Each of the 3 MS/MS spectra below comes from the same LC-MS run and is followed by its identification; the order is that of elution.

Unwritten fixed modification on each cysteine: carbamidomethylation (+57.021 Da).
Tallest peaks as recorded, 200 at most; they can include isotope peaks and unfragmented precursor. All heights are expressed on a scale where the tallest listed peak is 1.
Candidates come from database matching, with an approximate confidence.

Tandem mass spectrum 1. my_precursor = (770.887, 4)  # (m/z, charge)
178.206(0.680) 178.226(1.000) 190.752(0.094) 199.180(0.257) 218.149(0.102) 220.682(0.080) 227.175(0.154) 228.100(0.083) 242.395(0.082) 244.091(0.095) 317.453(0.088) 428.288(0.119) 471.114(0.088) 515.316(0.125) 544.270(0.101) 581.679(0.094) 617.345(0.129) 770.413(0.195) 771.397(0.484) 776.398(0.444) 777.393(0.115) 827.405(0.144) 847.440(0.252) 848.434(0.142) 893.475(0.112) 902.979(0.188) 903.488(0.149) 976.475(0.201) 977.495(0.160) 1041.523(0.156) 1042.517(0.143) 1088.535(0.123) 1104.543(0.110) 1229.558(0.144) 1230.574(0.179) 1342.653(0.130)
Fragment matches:
218.15 y2+
428.29 y4+
515.32 y5+
776.40 y7+
847.44 y8+
976.48 y9+
1104.54 y10+
227.18 b2+
199.18 a2+
Best candidate: LLEGYLK[GG]EIGINEDQFQEACTSPLAK (very likely, 90%)
Formula: C135H214N34O46S
Observed mass: 3079.519 Da

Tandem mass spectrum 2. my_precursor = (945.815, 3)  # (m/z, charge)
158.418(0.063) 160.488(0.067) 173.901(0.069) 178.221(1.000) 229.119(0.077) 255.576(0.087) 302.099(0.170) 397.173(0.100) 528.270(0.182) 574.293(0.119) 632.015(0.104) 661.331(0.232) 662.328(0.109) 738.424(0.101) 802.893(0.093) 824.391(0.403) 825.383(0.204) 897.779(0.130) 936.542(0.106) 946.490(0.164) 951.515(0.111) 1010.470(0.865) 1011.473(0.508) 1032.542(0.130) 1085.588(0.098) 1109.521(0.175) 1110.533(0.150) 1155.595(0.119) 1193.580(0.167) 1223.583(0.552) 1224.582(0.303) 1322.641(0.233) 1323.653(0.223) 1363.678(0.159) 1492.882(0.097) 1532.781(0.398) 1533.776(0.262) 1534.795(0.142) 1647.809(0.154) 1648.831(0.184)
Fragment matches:
574.29 y5+
661.33 y6+
824.39 y7+
1010.47 y8+
1109.52 y9+
1223.58 y10+
1322.64 y11+
1532.78 y13+
1647.81 y14+
302.10 b3+
528.27 b5+
397.17 b4-H2O+
229.12 internal-DL
662.33 y6+ isotope
1011.47 y8+ isotope
1110.53 y9+ isotope
1224.58 y10+ isotope
1323.65 y11+ isotope
1533.78 y13+ isotope
Best candidate: EGDLLFTVAK[GG]DPIVNVWYSVNGER (very likely, 90%)
Formula: C128H195N33O40
Observed mass: 2834.423 Da

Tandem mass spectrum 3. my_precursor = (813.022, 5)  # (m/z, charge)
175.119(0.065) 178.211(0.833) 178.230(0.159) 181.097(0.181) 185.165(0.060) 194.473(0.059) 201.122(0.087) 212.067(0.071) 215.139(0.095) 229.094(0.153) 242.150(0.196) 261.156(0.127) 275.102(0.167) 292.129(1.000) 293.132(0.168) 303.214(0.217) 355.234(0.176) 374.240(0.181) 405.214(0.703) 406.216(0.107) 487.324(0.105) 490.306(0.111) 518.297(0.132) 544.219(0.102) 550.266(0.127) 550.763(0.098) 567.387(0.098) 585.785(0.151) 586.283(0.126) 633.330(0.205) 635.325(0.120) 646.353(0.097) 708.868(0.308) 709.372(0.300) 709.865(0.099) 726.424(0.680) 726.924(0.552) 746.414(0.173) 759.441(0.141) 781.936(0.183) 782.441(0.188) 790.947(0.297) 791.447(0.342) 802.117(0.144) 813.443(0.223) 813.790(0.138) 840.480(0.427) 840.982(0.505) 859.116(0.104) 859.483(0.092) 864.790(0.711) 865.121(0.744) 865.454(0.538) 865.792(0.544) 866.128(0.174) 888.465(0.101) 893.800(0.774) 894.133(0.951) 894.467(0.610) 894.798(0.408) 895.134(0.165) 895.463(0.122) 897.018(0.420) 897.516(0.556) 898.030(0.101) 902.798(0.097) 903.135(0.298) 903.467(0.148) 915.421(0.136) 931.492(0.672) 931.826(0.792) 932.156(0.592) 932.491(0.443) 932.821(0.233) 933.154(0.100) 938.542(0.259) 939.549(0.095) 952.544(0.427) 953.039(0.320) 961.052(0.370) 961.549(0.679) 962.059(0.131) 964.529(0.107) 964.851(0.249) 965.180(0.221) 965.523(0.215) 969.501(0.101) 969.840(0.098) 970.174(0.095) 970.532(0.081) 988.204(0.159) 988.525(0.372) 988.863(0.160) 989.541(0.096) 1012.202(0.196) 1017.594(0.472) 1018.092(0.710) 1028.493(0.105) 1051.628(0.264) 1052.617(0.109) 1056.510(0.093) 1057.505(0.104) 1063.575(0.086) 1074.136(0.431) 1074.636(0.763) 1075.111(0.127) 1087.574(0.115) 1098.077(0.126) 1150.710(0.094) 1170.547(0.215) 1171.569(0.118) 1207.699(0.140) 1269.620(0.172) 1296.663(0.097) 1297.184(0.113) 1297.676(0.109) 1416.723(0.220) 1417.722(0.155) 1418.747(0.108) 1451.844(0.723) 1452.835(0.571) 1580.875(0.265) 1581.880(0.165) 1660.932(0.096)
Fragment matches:
175.12 y1+
303.21 y2+
633.33 y5+
746.41 y6+
859.48 y7+
1087.57 y9+
1416.72 y12+
708.87 y12++
1296.66 y22++
864.79 y22+++
893.80 y23+++
931.49 y24+++
964.53 y25+++
988.20 y26+++
229.09 b2+
544.22 b4+
1028.49 b7+
550.27 b8++
1170.55 b9+
585.79 b9++
1269.62 b10+
635.33 b10++
969.50 b16++
212.07 b2-NH3+
242.15 internal-AAV
355.23 internal-IAAV
550.76 b8++ isotope
586.28 b9++ isotope
709.37 y12++ isotope
865.12 y22+++ isotope
865.45 y22+++ 2nd isotope
865.79 y22+++ 3rd isotope
894.13 y23+++ isotope
894.47 y23+++ 2nd isotope
894.80 y23+++ 3rd isotope
931.83 y24+++ isotope
932.16 y24+++ 2nd isotope
932.49 y24+++ 3rd isotope
1417.72 y12+ isotope
Best candidate: NNWEK[GG]EIAAVISPELEHLDKTLPTMNNLISQDKR (very likely, 90%)
Formula: C176H286N50O58S
Observed mass: 4060.074 Da

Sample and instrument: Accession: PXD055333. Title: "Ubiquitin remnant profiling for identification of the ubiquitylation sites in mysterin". Material from Homo sapiens was analysed. The study maps ubiquitylation sites in the ubiquitin ligase mysterin by ubiquitin remnant (K-ε-GG) profiling. HEK293T cells transiently expressed FLAG-tagged wild-type mysterin or its RING finger, RZ finger, ATPase, or combined mutants, or an empty mock control, each in duplicate. Sample details: strain: HEK293T; material: cells; genotype: mysterin wild type overexpression; extract: K-ε-GG ubiquitin remnant peptide enrichment. Cleavage enzyme: trypsin. The measurements used Orbitrap Fusion Lumos as the mass spectrometer and HCD for fragmentation.